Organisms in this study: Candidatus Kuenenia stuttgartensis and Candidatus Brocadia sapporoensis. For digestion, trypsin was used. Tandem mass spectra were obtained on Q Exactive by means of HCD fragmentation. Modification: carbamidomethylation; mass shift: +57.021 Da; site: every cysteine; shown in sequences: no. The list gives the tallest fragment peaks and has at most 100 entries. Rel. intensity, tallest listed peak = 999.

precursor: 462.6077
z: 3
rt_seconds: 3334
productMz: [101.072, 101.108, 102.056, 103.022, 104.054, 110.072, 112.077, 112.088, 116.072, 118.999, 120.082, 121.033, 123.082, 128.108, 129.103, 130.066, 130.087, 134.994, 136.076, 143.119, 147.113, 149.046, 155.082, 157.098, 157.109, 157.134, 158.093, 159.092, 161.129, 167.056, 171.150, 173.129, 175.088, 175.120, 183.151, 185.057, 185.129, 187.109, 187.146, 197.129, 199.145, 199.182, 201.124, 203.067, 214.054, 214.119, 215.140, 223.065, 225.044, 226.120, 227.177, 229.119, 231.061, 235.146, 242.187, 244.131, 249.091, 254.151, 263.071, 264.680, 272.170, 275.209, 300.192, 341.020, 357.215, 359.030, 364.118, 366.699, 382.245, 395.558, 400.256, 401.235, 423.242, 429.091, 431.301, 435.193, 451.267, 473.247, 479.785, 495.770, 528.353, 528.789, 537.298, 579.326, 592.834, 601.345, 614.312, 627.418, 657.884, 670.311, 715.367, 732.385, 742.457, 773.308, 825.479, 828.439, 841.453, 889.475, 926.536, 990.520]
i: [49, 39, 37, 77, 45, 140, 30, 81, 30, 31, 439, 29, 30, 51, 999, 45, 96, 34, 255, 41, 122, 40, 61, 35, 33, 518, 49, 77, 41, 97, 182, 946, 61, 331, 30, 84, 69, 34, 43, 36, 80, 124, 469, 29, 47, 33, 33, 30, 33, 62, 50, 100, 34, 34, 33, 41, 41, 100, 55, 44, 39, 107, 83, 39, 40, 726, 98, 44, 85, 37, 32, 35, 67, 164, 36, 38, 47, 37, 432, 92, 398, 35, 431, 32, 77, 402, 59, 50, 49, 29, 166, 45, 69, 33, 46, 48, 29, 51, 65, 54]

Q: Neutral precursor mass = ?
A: 1384.801 Da. Working: subtract the proton mass 1.00728 from the m/z, then multiply by 3.

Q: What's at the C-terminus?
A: Arginine, symbol R.

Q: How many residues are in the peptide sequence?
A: Peptide length = 11 residues.

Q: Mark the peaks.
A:
  101.108 immonium K
  112.088 immonium R-NH3
  157.109 y1-H2O
  157.134 a2
  158.093 y1-NH3
  159.092 immonium W
  175.120 y1
  185.129 b2
  357.215 int LKD
  366.699 y5++
  401.235 y9+++
  423.242 y6++
  479.785 y7++
  528.789 y8-NH3++
  537.298 y8++
  592.834 y9-NH3++
  601.345 y9++
  614.312 y4-NH3
  657.884 y10++
  715.367 y5-NH3
  732.385 y5

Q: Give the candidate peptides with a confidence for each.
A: ALKDLITWNRR (almost certain)
Probable co-eluting peptide: SLVVTM(ox)DVPGVKK (3+), giving y1 147.113, b2 201.124, y2 275.209, b3 300.192, y4 431.301, y5 528.353, y6 627.418